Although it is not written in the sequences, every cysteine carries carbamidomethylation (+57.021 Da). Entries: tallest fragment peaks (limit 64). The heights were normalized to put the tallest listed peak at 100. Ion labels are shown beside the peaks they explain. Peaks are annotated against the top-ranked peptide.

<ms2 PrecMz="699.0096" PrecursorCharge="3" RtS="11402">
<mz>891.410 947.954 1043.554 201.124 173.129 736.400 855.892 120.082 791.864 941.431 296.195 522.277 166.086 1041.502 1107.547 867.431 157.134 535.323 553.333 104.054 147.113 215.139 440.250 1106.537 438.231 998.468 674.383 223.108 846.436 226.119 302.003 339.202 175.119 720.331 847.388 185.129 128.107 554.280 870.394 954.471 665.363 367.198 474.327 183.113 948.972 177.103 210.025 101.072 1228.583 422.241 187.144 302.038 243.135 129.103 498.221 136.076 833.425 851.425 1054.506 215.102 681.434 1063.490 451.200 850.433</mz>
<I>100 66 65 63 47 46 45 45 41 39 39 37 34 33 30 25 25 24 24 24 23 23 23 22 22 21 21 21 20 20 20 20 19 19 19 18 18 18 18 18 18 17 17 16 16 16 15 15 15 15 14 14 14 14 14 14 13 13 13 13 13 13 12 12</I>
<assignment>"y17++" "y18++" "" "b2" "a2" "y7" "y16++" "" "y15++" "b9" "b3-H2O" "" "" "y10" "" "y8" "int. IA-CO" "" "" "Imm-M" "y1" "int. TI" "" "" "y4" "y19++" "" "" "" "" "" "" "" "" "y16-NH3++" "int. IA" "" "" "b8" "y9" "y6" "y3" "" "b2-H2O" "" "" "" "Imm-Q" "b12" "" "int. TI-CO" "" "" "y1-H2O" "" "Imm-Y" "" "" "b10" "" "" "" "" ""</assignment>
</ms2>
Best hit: VTIAQGYDALSSMANIAGYK + a sodium ion in place of a proton (+21.982 Da) (site open)
Certainty: 90%
Protein match: NAD(P) transhydrogenase, mitochondrial (NNT, Q13423)
Observed mass: 2094.007 Da

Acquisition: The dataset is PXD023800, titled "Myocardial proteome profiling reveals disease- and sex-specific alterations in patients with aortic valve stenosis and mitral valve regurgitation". organism=Homo sapiens. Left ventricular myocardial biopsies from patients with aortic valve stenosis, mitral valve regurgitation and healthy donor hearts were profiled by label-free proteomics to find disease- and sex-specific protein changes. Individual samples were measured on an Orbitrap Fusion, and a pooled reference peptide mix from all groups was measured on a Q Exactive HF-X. Sample conditions: run type: pooled QC; method: Q Exactive HF-X, label-free data-dependent acquisition, unfractionated. Peptides were generated by digestion with trypsin. Tandem mass spectra were obtained by HCD.